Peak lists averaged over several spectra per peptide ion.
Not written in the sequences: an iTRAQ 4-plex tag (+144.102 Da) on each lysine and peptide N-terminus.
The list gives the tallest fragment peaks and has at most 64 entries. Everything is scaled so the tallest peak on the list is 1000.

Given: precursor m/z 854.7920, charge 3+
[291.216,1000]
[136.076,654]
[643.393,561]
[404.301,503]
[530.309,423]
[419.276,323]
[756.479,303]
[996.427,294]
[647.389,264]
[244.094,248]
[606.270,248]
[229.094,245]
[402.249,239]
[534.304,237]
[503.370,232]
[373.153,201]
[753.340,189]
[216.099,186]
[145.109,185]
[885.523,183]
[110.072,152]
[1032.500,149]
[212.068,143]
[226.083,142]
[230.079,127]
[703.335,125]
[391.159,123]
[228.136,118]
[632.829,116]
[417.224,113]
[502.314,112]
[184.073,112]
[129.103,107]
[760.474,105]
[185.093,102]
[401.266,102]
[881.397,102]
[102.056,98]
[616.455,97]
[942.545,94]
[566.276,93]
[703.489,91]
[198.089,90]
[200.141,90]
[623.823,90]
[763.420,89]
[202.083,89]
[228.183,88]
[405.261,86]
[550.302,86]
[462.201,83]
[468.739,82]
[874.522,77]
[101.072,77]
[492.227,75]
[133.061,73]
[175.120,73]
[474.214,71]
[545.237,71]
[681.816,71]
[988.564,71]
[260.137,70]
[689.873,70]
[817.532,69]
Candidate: QSGILLEGTTTNTNNNLLDQK, probability 0.99
Mods: only the fixed ones | Chemical formula: C102[13C]6H184N30[15N]2O39 | Theoretical neutral mass: 2561.3540 Da | Bonds covered: 13 of 20
Identified fragments:
y1	291.22
b5	643.39
b4	530.31
y2	419.28
b6	756.48
y4	647.39
y2-NH3	402.25
y3	534.30
tag ion	145.11
b7	885.52
b3	417.22
a4	502.31
y5	760.47
y2-H2O	401.27
imm E	102.06
b8	942.55
y6	874.52
imm Q	101.07
y7	988.56

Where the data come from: The sample was sourced from Plasmodium falciparum. Fragmentation was carried out by HCD.